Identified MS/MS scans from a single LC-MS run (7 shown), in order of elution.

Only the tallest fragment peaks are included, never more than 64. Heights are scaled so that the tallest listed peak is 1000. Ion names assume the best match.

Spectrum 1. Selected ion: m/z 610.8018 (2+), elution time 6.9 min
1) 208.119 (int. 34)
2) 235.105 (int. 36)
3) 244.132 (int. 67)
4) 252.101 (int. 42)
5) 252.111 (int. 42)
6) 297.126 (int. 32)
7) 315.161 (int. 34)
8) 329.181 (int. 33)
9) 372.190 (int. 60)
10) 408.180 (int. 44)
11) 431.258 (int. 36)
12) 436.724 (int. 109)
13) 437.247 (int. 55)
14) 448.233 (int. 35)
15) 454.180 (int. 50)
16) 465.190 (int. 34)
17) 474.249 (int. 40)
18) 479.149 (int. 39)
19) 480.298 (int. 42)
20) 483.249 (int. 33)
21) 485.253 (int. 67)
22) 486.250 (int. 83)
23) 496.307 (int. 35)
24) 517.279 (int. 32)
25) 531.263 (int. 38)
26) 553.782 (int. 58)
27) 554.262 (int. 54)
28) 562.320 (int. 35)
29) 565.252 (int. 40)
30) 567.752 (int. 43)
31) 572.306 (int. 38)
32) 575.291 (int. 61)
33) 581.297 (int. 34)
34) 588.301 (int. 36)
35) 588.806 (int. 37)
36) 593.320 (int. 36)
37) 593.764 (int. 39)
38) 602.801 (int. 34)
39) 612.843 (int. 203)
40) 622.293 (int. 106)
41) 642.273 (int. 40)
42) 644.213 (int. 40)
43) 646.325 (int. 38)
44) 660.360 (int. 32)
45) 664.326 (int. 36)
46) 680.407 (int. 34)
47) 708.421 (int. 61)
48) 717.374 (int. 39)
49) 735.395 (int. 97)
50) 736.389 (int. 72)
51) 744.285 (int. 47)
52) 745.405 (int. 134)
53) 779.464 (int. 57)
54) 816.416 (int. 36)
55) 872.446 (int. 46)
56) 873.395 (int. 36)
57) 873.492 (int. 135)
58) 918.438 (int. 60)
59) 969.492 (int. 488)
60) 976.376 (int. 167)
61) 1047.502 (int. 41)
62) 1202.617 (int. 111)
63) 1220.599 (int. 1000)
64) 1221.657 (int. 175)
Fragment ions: 448.233 is y3 +IC[Carbamidomethyl]R | 622.293 is y5 +SS | 735.395 is y6 +L | 872.446 is y7 +H | 436.724 is y7^2+ | 969.492 is y8 +P | 485.253 is y8^2+ | 553.782 is y9^2+ +H | 252.111 is b3 +GGH | 717.374 is y6-H2O | 581.297 is b6-H2O | 1220.599 is parent
Candidate: GGHPHLSSIC[Carbamidomethyl]R
Estimated confidence: 99%
Other possibilities: none in contention
Molecular formula: C50H81N19O15S; Protein match: monoamine oxidase (XAT740_LOCUS35853, A0A815NDB2)

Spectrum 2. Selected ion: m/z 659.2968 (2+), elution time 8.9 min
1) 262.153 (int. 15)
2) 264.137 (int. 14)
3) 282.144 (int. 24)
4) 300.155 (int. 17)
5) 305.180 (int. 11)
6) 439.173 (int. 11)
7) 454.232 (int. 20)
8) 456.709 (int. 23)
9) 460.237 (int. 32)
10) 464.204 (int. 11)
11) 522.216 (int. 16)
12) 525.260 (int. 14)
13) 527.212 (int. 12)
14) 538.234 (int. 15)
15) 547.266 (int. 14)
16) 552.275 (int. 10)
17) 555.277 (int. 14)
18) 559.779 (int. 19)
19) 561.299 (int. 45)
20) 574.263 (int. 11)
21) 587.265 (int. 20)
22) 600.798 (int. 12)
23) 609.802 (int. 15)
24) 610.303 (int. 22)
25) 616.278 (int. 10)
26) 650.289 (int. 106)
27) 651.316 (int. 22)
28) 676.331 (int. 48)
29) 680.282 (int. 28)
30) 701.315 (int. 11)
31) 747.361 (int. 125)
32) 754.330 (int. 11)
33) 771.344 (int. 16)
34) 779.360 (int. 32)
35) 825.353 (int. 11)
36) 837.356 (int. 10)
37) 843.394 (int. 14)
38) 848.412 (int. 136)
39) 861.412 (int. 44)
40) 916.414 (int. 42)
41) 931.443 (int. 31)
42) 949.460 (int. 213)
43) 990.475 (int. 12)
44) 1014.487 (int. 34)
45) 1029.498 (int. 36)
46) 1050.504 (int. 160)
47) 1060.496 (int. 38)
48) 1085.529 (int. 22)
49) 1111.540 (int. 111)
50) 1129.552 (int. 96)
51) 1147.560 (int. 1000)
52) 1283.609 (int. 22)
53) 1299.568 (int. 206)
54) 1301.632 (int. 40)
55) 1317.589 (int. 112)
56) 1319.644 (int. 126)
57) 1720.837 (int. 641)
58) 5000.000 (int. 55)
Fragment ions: 262.153 is y2 +SR | 464.204 is y4 +SD | 680.282 is y6 +TD | 779.360 is y7 +V | 916.414 is y8 +H | 1029.498 is y9 +I | 522.216 is b4-NH3 | 837.356 is b7-NH3 | 650.289 is parent-H2O^2+ | 1317.589 is parent
Candidate: QC[Carbamidomethyl]IHVTDSDSR
Estimated confidence: 90%
Other possibilities: none in contention
Molecular formula: C51H84N18O21S

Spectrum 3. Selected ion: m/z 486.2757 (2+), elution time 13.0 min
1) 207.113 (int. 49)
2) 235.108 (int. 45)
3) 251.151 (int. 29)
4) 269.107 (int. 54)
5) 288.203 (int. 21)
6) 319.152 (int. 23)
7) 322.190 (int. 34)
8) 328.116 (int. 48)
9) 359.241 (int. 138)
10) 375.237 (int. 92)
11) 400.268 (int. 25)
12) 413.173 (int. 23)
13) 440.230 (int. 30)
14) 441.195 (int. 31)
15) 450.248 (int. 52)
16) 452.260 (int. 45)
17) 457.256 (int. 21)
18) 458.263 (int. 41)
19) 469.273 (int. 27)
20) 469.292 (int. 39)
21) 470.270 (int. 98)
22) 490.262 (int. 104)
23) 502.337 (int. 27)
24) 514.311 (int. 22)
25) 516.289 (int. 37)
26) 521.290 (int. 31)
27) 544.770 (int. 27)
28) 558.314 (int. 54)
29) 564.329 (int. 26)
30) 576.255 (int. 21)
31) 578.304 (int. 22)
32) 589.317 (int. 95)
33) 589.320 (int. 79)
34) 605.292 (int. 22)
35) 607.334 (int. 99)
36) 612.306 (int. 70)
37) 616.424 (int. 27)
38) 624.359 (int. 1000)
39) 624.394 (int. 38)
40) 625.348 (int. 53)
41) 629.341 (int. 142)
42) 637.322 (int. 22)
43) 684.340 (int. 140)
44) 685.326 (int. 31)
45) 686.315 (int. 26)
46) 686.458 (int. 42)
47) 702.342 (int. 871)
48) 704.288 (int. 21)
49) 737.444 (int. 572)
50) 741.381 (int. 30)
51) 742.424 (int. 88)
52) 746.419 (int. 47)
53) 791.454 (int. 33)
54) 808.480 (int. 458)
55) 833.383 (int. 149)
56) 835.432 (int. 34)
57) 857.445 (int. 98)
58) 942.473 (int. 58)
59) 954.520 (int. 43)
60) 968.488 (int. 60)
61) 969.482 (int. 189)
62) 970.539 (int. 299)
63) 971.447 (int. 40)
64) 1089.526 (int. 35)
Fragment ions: 288.203 is y2 +IR | 359.241 is y3 +A | 624.359 is y5 +HQ | 737.444 is y6 +L | 808.480 is y7 +A | 235.108 is b2 +YA | 469.292 is y4-H2O | 470.270 is y4-NH3 | 607.334 is y5-NH3 | 791.454 is y7-NH3 | 207.113 is a2 | 251.151 is internal LH | 322.190 is internal ALH | 450.248 is internal ALHQ
Candidate: YALHQAIR
Estimated confidence: 98%
Other possibilities: none in contention
Molecular formula: C44H70N14O11

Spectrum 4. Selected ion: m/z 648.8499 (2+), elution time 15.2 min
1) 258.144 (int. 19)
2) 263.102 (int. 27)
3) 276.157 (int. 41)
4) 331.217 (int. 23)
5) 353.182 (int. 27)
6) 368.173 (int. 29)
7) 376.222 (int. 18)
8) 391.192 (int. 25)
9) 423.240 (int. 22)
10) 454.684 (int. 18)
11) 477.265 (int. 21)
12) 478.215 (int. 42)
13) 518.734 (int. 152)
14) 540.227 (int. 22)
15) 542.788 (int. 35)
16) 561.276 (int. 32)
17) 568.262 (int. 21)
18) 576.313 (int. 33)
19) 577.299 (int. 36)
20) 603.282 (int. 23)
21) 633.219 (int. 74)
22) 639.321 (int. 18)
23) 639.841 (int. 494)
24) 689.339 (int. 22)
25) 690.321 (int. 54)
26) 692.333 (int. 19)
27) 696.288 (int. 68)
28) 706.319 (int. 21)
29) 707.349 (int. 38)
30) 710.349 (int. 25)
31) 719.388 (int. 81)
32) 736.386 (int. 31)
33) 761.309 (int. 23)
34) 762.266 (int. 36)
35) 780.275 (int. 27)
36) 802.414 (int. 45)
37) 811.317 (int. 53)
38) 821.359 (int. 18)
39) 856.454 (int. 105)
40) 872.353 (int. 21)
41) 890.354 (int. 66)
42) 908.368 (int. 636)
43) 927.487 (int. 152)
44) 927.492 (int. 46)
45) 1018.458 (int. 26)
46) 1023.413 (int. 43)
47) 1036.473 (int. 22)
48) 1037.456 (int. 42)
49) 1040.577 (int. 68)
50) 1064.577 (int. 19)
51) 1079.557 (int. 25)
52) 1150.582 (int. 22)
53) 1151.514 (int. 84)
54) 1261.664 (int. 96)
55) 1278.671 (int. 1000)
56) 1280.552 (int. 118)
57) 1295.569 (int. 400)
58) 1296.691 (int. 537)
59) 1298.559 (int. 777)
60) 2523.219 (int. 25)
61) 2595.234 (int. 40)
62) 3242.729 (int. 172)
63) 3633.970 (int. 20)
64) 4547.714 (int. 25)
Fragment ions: 376.222 is y4 | 477.265 is y5 +T | 719.388 is y7 +EL | 856.454 is y8 +H | 927.487 is y9 +A | 1040.577 is y10 +I | 707.349 is b6 | 1079.557 is b10 | 1150.582 is b11 +A | 576.313 is y11-NH3^2+ | 353.182 is b3-NH3 | 423.240 is b4-H2O | 561.276 is b5-NH3 | 689.339 is b6-H2O | 690.321 is b6-NH3 | 802.414 is b7-H2O | 639.841 is parent-H2O^2+ | 1296.691 is parent
Candidate: QQIAHELTASAK
Estimated confidence: 99%
Other possibilities: none in contention
Molecular formula: C55H93N17O19
Likely co-fragmented peptide: FDKPDSM[Oxidation]ADEK (2+), giving 263.102 is b2 | 276.157 is y2 | 603.282 is b5 | 696.288 is y6 | 811.317 is y7 | 908.368 is y8 | 1023.413 is b9

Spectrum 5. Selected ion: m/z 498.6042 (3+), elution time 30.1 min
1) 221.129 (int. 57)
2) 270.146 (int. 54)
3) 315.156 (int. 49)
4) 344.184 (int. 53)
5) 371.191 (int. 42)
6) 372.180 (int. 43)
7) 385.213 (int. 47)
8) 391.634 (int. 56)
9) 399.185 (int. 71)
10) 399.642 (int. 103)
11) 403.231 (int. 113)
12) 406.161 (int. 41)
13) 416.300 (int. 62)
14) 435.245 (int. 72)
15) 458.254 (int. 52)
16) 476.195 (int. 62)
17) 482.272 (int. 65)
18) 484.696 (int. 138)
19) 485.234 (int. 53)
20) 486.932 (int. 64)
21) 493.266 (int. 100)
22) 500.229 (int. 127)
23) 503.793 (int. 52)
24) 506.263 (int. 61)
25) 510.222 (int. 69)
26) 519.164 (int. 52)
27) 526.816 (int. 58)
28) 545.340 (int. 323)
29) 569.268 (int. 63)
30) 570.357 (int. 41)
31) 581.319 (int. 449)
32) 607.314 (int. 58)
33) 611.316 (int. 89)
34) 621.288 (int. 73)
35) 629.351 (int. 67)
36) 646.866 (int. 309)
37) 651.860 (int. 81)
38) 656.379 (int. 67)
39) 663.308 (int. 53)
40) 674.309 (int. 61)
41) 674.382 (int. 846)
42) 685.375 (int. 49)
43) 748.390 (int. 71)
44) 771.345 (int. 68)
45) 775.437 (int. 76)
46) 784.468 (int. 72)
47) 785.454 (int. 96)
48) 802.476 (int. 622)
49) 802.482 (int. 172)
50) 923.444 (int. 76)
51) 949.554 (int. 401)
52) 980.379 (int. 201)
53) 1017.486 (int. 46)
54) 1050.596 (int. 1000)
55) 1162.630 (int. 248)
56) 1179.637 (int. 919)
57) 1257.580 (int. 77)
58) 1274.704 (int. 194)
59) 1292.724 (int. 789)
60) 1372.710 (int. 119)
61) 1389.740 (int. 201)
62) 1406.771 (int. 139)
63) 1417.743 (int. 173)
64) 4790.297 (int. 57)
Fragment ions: 416.300 is y3 +LKR | 545.340 is y4 +E | 674.382 is y5 +E | 802.476 is y6 +K | 949.554 is y7 +F | 1050.596 is y8 +T | 1179.637 is y9 +E | 1292.724 is y10 +L | 646.866 is y10^2+ | 1406.771 is y11 +N | 656.379 is y5-H2O | 784.468 is y6-H2O | 785.454 is y6-NH3 | 1162.630 is y9-NH3 | 581.319 is y9-H2O^2+ | 1274.704 is y10-H2O | 1389.740 is y11-NH3 | 674.309 is b6-H2O | 344.184 is internal LET | 372.180 is internal EEL | 506.263 is internal ETFK
Candidate: SNLETFKEELKR
Estimated confidence: 99%
Other possibilities: none in contention
Molecular formula: C65H108N18O22

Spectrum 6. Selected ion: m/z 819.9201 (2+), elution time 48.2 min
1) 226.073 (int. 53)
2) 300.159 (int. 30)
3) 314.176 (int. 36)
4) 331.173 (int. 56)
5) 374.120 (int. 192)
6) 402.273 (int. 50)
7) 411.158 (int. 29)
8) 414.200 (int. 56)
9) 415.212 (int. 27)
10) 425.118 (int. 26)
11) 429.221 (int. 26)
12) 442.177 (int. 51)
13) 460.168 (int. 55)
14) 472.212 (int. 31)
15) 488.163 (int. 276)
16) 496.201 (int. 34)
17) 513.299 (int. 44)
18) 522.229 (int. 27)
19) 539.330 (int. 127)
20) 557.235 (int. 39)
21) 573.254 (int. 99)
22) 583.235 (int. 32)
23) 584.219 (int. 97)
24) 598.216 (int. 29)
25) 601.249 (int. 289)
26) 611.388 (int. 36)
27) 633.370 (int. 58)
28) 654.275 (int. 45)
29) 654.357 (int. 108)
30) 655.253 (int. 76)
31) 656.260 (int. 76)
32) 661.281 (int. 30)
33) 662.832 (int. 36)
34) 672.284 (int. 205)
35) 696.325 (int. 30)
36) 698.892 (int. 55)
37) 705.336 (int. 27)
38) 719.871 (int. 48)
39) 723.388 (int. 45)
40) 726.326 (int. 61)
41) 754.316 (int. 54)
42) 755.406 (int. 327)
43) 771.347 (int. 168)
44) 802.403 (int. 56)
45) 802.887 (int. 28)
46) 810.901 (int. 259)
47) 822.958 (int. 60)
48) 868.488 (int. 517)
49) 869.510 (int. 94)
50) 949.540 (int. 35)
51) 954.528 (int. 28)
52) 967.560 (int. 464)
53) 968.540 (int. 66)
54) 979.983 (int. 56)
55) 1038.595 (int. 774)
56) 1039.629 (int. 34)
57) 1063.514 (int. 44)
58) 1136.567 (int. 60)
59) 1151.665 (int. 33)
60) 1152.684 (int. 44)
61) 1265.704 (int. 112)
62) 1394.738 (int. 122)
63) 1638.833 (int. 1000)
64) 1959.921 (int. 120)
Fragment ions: 402.273 is y4 | 539.330 is y5 +H | 654.357 is y6 +D | 755.406 is y7 +T | 868.488 is y8 +I | 967.560 is y9 +V | 1038.595 is y10 +A | 1151.665 is y11 +L | 633.370 is y12^2+ +N | 374.120 is b3 +DEE | 488.163 is b4 +N | 601.249 is b5 +L | 672.284 is b6 +A | 771.347 is b7 +V | 949.540 is y9-H2O | 583.235 is b5-H2O | 584.219 is b5-NH3 | 654.275 is b6-H2O | 655.253 is b6-NH3 | 754.316 is b7-NH3 | 460.168 is a4 | 573.254 is a5 | 1638.833 is parent
Candidate: DEENLAVITDHGVVK
Estimated confidence: 99%
Other possibilities: none in contention
Molecular formula: C70H115N19O26

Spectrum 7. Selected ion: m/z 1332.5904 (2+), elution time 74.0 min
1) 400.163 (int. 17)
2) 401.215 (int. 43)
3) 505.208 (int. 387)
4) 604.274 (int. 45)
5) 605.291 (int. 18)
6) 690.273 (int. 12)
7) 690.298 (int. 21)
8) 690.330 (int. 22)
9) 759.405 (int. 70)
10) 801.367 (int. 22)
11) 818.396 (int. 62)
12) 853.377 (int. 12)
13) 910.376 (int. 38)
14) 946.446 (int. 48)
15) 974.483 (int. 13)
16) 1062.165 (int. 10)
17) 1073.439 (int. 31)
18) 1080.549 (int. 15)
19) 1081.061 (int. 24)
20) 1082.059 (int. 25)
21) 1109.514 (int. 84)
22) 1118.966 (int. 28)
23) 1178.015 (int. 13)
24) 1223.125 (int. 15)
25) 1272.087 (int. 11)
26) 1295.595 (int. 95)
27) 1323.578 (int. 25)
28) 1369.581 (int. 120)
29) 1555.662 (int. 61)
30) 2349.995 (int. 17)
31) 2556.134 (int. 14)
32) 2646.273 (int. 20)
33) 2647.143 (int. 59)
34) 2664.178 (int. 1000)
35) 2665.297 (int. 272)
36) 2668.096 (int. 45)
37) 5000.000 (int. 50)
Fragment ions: 401.215 is y3 +PER | 690.298 is y5 +C[Carbamidomethyl]E | 910.376 is y7 +GY | 1073.439 is y8 +Y | 1369.581 is y11 +PAQ | 1555.662 is y12 +W | 690.330 is b6 | 818.396 is b7 +Q | 946.446 is b8 +Q | 1109.514 is b9 +Y | 1295.595 is b10 +W | 801.367 is b7-NH3 | 1323.578 is parent-H2O^2+ | 2664.178 is parent
Candidate: AIMLC[Carbamidomethyl]TQQYWPAQYGYC[Carbamidomethyl]EPER
Estimated confidence: 90%
Other possibilities: none in contention
Molecular formula: C118H170N30O35S3

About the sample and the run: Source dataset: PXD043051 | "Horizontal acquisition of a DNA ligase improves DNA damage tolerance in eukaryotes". Organism(s): Adineta vaga. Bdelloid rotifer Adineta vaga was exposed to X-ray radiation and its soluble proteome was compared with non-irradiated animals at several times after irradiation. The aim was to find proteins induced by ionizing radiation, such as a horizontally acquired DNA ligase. Soluble protein extraction by Dounce lysis, dialysis, FASP tryptic digestion, nanoUHPLC (C18 25 cm) on timsTOF Pro (Bruker) nanoLC-MS/MS. The sample: material: whole animal soluble protein extract. The peptides result from digestion with trypsin. Source instrument: timsTOF Pro.